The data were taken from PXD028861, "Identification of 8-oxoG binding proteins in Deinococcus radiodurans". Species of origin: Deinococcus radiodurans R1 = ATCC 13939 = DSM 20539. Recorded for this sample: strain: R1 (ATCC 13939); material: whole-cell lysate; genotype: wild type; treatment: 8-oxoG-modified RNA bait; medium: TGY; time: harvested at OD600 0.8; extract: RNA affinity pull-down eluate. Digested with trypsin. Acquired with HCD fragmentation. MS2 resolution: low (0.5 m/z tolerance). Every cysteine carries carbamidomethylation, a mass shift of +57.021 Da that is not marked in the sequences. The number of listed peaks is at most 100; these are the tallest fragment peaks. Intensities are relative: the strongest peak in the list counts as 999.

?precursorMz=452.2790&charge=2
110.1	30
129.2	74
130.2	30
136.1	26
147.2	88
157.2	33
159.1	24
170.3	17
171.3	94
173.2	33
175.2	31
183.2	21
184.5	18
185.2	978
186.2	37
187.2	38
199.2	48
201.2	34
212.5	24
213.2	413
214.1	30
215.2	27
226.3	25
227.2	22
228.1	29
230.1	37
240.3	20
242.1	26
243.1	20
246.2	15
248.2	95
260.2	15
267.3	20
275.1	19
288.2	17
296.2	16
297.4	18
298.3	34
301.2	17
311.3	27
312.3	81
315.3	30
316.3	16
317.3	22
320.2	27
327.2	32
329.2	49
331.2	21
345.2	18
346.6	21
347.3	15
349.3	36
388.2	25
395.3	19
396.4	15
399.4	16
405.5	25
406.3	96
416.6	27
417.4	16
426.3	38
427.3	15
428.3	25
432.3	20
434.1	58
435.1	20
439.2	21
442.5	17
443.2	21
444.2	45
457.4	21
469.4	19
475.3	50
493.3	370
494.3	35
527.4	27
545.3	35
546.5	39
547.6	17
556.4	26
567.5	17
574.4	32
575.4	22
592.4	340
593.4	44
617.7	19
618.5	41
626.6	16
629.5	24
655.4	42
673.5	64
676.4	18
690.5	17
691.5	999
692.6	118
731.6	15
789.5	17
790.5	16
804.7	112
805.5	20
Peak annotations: 147.2: y1 | 248.2: y2 | 349.3: y3 | 406.3: y4 | 493.3: y5 | 592.4: y6 | 691.5: y7 | 804.7: y8 | 213.2: b2 | 312.3: b3 | 129.2: y1-H2O | 331.2: y3-H2O | 475.3: y5-H2O | 574.4: y6-H2O | 673.5: y7-H2O | 185.2: a2 | 494.3: y5 M+1 | 593.4: y6 M+1 | 692.6: y7 M+1 | 805.5: y8 M+1
Candidate sequences: {"VIVVSGTTK": "99%"}
PTMs: none; Elemental formula: C40H74N10O13; Error: -0.3 ppm; Cleavages seen: 8 of 8; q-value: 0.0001; From protein: Uncharacterized protein (DR_B0089, Q9RZN4); Position in protein: 169-177; Stretches of unproven order: none